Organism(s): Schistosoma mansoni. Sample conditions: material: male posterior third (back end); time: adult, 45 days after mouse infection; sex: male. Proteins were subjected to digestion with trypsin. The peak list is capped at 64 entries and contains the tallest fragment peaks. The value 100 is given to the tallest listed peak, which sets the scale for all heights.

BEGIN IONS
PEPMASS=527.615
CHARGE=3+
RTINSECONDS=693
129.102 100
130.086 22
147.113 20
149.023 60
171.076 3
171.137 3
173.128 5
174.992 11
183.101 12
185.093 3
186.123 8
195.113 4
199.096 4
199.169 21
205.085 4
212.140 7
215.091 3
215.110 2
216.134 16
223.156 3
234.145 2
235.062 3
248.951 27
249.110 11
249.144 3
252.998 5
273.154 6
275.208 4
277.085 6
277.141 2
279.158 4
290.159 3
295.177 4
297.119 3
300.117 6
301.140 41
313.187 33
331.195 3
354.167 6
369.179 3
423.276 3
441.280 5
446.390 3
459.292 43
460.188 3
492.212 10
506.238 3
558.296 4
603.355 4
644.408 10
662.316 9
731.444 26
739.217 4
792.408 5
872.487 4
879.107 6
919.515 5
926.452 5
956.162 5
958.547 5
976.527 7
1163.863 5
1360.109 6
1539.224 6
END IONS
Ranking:
- KM(ox)ESLGSTSGKPSKK (secure)
Modified residues: oxidation on M2
Calculated mass: 1579.8240 Da
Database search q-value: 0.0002
Measured neutral mass: 1579.823 Da
Fragment matches: 147.113 is y_1, 275.208 is y_2, 459.292 is y_4, 644.408 is y_6, 731.444 is y_7, 919.515 is y_9, 492.212 is b_4, 662.316 is b_6, 129.102 is y_1-H2O, 130.086 is y_1-NH3, 441.280 is y_4-H2O, 212.140 is b_2-CH4SO, 273.154 is internal SGK, 295.177 is internal KPS-H2O, 313.187 is internal KPS